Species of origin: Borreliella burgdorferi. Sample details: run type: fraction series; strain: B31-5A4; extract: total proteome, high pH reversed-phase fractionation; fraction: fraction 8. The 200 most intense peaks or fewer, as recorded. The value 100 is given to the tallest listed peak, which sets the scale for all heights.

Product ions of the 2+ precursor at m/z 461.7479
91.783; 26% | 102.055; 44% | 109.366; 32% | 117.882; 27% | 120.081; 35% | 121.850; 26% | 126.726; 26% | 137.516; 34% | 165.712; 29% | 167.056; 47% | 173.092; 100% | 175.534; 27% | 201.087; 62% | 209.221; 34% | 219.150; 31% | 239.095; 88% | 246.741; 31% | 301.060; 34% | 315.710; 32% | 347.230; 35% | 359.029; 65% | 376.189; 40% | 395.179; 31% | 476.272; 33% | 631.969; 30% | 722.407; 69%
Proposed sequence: no peptide assigned
Precursor neutral mass: 921.481 Da